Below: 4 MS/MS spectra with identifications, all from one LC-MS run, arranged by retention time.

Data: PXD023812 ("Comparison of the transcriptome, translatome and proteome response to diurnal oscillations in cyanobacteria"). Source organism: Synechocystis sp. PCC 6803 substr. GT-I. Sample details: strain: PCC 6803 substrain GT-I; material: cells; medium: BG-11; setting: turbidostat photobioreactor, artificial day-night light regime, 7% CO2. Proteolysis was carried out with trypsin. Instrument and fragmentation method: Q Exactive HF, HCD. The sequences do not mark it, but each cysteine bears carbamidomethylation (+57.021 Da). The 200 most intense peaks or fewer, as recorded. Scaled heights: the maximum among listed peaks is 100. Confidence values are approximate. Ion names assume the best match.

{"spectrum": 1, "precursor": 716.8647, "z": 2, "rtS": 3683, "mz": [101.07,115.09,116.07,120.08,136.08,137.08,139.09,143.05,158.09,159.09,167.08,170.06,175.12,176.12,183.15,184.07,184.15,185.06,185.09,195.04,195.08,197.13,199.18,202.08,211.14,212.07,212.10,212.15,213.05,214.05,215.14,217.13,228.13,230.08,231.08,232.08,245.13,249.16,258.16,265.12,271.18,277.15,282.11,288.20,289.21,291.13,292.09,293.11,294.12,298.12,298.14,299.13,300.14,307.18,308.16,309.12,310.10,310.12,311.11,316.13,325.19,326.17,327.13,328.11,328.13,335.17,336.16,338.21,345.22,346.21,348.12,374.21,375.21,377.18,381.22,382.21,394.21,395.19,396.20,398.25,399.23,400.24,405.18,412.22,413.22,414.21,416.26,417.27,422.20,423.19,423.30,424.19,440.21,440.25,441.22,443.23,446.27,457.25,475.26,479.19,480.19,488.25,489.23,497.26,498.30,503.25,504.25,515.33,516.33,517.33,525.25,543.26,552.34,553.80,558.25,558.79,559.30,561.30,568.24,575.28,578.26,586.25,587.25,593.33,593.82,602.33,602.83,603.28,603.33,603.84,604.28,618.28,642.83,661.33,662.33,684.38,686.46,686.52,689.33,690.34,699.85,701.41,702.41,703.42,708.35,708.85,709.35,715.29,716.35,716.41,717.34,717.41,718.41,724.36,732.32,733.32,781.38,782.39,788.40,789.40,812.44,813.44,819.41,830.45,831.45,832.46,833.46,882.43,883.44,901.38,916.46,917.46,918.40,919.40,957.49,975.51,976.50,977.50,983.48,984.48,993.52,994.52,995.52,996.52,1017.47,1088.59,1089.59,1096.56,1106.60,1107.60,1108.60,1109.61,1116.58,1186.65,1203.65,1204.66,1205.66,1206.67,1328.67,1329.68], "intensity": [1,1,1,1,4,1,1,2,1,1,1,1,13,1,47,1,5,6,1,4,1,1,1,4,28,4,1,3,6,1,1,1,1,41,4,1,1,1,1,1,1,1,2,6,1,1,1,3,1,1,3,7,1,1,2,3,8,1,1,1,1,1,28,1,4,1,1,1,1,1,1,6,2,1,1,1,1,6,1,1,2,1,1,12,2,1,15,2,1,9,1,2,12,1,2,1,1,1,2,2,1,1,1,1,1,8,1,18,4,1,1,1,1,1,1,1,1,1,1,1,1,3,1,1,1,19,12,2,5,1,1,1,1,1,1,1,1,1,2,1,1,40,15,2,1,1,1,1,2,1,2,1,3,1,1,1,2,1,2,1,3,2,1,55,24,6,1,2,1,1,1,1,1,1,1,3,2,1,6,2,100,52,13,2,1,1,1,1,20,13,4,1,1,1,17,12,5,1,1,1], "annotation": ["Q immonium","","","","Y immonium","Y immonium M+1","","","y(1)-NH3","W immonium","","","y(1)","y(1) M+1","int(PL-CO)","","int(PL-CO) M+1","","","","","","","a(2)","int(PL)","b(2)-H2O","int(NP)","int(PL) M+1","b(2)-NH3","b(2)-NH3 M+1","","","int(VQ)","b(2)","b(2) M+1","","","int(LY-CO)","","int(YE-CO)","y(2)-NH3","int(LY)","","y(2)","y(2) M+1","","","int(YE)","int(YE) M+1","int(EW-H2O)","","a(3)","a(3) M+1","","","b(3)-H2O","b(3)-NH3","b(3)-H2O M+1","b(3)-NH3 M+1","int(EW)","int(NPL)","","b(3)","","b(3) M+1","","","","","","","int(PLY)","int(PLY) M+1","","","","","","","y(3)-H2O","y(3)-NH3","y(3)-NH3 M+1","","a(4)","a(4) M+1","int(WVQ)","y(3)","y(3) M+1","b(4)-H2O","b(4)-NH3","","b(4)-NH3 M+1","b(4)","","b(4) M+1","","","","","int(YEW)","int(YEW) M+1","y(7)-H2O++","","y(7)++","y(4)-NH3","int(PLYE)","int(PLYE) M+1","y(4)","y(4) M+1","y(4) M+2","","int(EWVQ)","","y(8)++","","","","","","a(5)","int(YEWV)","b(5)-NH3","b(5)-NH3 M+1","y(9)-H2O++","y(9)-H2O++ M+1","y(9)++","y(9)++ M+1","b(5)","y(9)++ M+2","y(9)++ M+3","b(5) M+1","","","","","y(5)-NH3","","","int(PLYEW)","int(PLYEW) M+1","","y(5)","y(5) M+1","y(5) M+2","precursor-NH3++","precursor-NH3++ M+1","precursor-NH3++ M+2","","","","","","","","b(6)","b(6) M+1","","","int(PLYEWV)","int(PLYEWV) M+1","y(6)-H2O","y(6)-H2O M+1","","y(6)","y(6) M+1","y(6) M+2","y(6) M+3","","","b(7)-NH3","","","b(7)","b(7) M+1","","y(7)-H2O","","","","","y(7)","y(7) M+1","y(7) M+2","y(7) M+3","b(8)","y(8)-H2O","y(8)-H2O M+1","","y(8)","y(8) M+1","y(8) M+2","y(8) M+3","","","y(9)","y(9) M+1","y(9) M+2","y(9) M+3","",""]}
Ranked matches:
1. DNPLYEWVQIR | very strong
Precursor mass error: +0.1 ppm
Bonds covered: 9 of 10
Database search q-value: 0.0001
Taxon: Synechocystis sp.
Measured neutral mass: 1431.715 Da

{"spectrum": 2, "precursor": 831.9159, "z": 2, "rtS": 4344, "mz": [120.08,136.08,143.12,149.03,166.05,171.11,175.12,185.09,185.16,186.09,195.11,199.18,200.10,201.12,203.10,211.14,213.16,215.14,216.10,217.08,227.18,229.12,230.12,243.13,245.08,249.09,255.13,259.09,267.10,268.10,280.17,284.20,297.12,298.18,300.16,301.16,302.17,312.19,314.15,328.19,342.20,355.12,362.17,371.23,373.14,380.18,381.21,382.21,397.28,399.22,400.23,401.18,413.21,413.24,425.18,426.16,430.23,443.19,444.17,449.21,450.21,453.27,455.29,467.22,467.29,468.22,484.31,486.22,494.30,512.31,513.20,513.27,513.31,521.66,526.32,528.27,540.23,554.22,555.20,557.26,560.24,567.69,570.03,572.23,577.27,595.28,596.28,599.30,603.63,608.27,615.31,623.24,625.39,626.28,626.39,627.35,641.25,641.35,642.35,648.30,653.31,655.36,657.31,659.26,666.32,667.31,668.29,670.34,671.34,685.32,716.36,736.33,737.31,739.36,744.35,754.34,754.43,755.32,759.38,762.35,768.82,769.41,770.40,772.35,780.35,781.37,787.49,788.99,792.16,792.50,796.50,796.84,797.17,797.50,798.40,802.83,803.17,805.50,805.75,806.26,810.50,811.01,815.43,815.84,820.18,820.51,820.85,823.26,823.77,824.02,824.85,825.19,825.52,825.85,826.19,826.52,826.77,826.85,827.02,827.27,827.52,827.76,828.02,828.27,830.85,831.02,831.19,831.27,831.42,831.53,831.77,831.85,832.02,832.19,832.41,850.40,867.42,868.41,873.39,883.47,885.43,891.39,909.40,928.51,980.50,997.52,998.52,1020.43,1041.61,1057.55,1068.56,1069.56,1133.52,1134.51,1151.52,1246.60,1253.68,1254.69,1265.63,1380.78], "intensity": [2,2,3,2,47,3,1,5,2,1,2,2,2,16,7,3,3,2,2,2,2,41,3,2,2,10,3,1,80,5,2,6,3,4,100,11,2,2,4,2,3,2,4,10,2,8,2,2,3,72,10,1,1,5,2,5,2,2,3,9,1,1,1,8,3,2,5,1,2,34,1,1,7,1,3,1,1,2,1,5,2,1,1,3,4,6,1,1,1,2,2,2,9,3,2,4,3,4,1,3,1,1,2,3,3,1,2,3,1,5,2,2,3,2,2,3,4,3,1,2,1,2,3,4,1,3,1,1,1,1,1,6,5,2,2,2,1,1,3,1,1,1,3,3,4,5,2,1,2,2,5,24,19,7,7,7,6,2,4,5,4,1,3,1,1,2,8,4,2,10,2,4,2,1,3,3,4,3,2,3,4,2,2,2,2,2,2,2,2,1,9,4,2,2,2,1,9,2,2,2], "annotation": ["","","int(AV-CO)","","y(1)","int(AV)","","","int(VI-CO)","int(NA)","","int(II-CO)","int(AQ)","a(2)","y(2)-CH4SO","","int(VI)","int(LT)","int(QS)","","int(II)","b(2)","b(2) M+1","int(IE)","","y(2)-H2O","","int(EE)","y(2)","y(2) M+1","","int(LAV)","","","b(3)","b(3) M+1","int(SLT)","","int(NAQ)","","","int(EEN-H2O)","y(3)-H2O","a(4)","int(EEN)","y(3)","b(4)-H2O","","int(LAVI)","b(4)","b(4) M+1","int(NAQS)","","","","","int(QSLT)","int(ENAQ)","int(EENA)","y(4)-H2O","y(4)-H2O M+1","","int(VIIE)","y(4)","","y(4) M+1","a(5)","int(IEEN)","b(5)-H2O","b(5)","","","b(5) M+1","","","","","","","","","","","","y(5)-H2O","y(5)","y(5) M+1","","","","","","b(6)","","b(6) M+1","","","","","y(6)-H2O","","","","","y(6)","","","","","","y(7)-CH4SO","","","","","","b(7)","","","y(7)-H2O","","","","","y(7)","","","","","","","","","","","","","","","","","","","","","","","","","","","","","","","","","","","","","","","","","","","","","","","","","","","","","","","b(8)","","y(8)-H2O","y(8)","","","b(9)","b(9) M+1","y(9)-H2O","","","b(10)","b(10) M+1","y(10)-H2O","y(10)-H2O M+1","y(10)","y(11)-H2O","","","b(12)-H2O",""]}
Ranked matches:
1. DLAVIIEENAQSLTM[Oxidation] | very strong
Precursor mass error: -0.6 ppm
Bonds covered: 13 of 14
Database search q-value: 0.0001
Taxon: Synechocystis sp.
Measured neutral mass: 1661.817 Da

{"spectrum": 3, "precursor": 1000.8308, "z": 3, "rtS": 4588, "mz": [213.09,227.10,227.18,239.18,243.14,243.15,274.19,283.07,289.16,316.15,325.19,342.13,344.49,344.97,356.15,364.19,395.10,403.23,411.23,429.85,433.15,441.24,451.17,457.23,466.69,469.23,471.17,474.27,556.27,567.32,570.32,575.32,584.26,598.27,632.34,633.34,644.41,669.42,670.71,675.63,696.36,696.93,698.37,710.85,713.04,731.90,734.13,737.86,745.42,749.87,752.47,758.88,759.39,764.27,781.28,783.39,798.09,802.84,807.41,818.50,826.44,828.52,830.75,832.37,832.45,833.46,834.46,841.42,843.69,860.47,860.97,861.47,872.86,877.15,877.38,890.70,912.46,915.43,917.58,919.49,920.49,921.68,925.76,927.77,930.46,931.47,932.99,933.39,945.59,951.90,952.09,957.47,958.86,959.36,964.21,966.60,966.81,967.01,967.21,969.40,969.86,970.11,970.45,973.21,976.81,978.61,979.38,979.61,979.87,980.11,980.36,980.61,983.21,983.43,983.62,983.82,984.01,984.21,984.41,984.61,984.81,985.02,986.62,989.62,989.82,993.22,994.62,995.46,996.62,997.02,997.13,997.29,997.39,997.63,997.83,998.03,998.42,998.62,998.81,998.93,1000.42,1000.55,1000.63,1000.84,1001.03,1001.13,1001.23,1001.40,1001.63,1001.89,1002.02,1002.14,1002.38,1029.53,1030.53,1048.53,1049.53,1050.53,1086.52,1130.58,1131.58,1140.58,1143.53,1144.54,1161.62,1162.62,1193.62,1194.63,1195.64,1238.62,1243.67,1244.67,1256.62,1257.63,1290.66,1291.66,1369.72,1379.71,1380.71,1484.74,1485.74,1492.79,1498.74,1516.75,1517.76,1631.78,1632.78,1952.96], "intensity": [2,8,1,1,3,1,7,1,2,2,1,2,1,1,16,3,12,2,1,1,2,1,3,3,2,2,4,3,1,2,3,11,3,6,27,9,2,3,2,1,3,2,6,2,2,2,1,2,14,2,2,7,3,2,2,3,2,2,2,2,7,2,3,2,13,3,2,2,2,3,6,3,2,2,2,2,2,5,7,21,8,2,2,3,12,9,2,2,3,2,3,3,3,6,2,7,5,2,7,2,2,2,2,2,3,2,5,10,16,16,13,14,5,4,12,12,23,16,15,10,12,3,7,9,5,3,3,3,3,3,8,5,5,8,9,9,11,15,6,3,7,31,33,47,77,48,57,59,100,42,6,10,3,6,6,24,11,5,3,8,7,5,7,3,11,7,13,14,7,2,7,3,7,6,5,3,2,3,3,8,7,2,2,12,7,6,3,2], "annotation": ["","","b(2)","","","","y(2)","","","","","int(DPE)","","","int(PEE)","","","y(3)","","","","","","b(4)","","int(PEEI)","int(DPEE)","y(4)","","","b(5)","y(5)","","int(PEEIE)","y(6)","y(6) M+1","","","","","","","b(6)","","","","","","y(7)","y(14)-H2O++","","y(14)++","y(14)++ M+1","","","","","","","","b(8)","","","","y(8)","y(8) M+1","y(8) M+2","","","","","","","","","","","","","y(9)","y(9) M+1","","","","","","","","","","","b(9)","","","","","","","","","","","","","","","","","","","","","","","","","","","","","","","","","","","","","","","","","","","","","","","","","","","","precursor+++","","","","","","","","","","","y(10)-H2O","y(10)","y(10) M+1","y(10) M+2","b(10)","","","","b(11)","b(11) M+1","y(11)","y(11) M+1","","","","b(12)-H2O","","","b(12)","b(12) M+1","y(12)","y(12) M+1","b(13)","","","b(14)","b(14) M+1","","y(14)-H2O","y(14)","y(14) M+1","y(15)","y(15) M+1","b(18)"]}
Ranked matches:
1. LLDDIQGAMEGLLDPEEIESSLGTAEVR | very strong
Precursor mass error: +2.0 ppm
Bonds covered: 22 of 27
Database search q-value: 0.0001
Taxon: Synechocystis sp.
Measured neutral mass: 2999.471 Da

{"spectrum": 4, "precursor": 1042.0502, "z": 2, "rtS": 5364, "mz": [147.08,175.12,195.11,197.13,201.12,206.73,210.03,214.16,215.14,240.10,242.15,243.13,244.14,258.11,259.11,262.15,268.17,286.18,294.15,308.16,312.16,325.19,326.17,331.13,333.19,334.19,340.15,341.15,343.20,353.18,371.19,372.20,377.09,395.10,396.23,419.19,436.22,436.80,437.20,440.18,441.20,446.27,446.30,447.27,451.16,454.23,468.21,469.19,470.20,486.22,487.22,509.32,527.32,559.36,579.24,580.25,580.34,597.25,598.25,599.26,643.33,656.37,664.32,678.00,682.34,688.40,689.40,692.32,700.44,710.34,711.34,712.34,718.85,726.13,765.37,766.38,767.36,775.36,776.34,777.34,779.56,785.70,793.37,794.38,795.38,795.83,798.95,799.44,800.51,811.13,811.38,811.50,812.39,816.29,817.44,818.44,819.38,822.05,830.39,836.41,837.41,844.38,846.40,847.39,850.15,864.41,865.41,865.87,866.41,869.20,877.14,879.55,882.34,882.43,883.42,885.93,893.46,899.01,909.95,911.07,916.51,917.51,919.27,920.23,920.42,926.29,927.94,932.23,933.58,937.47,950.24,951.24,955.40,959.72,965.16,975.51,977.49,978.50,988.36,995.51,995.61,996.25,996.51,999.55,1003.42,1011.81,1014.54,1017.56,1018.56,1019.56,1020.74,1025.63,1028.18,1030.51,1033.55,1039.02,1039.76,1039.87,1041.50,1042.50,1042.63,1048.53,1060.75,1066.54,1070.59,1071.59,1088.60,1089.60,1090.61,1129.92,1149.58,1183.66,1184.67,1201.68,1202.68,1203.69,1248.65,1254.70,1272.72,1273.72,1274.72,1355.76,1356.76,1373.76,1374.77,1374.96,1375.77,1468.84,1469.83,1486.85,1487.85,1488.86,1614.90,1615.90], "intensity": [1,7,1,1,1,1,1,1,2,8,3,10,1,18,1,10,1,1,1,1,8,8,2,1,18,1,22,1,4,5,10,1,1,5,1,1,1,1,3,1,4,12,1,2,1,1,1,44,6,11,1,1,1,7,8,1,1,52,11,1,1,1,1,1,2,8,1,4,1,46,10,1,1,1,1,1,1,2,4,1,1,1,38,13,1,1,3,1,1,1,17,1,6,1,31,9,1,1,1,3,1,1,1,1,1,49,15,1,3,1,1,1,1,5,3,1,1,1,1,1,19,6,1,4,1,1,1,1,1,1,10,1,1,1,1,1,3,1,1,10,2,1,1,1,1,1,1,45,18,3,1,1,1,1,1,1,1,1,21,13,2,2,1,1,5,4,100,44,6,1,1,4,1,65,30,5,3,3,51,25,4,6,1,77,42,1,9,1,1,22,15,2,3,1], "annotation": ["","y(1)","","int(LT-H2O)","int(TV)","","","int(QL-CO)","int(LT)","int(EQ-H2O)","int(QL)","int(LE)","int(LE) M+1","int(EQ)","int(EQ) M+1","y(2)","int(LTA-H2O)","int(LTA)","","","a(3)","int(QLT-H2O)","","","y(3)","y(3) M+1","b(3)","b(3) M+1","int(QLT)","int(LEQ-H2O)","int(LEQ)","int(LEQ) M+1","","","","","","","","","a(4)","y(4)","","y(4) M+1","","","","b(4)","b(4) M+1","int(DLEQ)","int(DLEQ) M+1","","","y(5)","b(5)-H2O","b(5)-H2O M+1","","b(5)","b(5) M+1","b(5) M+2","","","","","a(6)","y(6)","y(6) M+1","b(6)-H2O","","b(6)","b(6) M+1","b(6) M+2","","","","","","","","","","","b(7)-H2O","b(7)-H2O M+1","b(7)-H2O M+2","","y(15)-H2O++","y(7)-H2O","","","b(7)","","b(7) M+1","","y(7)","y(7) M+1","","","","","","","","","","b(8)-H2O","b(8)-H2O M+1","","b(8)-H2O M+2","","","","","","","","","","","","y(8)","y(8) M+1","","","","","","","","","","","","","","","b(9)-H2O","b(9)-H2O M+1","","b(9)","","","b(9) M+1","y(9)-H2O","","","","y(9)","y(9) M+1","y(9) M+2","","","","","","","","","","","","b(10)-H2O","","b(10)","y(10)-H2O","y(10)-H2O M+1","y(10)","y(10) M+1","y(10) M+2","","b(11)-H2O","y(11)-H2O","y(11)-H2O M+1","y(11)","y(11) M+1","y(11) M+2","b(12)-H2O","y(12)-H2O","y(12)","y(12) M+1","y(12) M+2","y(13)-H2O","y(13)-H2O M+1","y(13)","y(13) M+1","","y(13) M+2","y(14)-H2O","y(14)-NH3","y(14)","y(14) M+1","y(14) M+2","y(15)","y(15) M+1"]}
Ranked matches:
1. [Gln->pyro-Glu]-QDLEQLTAIATVEEILASR | very strong
Precursor mass error: +0.7 ppm
Bonds covered: 16 of 18
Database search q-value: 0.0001
Taxon: Synechocystis sp.
Measured neutral mass: 2082.086 Da